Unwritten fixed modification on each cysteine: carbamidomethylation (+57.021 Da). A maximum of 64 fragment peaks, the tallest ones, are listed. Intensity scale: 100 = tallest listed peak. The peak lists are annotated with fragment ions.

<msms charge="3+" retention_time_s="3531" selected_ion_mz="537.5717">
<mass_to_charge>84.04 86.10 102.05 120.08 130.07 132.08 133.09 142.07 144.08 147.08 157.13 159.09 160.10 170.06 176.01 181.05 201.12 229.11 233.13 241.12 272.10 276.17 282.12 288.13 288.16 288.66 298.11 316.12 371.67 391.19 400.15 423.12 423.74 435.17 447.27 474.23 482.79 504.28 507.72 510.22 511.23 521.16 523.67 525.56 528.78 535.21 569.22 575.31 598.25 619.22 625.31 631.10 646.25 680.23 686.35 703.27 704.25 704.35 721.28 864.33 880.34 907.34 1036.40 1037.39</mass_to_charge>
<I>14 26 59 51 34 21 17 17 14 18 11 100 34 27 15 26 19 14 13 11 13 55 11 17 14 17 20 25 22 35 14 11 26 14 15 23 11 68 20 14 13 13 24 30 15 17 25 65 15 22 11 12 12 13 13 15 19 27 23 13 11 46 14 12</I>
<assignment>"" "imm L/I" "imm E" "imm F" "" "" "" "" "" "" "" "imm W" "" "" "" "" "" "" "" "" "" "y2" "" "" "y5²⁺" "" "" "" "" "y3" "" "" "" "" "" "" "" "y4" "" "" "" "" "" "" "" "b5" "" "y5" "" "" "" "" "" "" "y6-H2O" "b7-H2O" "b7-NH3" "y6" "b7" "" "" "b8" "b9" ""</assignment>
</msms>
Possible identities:
1. FNGDTGEWEALDTR (confidence 0.99)
Mods: none | Elemental formula: C69H99N19O26 | Calculated mass: 1609.7009 Da | Precursor error: -4.7 ppm | Neutral mass: 1609.693 Da | Stretches of unproven order: F1-T5, G6-E7, T13-R14

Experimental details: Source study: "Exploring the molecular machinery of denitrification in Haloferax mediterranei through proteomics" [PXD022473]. The material is from Haloferax mediterranei ATCC 33500. The proteins were cleaved with trypsin. Peptides were fragmented with CID.